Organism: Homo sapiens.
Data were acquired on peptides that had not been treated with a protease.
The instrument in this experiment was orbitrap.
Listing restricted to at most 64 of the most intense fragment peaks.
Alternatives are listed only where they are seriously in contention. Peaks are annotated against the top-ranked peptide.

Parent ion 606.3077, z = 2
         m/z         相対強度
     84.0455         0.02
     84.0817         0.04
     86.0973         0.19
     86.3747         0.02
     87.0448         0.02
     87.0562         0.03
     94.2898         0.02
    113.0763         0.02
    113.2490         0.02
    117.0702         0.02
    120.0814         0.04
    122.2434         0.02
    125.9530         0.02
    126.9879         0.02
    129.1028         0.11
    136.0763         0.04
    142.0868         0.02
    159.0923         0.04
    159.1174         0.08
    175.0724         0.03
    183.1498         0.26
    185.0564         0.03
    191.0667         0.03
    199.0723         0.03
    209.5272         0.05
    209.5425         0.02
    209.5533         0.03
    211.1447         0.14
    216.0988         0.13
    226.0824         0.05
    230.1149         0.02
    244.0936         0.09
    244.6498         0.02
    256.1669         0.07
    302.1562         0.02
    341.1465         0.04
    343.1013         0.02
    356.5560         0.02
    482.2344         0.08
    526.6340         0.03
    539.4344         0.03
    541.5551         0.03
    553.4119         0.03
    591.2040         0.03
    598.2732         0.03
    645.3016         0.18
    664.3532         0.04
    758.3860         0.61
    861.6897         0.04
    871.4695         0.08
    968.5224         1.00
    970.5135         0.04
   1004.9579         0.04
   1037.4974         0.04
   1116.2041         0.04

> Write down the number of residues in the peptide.
Number of residues: 10.

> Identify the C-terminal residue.
Tyrosine [Y].

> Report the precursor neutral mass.
First m/z − 1.00728, then × 2: 1210.601 Da.

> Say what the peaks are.
immonium E-H2O = 84.0455, immonium L/I = 86.0973, a1 = 87.0562, immonium Y = 136.0763, int PI-CO = 183.1498, int PI = 211.1447, a2 = 216.0988, b2-H2O = 226.0824, b2 = 244.0936, b3 = 341.1465, y4 = 482.2344, y5 = 645.3016, y6 = 758.3860, y7 = 871.4695, y8 = 968.5224

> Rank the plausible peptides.
NEPILYGRSY
ID confidence: very high

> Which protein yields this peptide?
DNA dC->dU-editing enzyme APOBEC-3D (APOBEC3D, Q96AK3), residues 23 to 32; it is shared, with other genes numbering 1.

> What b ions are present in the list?
b2 and b3.

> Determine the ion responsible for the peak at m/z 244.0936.
Assignment for m/z 244.0936: b2, i.e. the first 2 residues (NE), charge 1+.

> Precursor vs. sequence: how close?
Against the calculated m/z of 606.3064, the error is +2.2 ppm.